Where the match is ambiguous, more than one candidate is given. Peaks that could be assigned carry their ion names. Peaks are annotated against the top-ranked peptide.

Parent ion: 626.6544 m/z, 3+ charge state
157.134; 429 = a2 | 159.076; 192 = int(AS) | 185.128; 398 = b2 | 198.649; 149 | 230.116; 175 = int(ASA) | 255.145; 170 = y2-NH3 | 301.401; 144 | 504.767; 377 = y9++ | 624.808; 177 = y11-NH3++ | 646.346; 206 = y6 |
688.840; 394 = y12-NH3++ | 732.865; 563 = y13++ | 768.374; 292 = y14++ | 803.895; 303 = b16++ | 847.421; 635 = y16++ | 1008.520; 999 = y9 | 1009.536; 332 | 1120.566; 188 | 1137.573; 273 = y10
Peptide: LASAAAQQEPHQSVTSPR (prob. 90%)
Modified residues: none
Intensity explained: 87%
Cleavages seen: 7 of 17
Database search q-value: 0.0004
From protein: carbonic anhydrase (BV898_01413, A0A1W0XBK4)
Position in protein: 19-36

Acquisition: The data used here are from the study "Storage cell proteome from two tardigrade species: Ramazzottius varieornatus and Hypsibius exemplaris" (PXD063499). The study covers Ramazzottius varieornatus and Hypsibius exemplaris. Conditions of this sample: material: storage cells; treatment: starved 48 h. Proteins were subjected to digestion with trypsin. Setup: Orbitrap Exploris 480, HCD.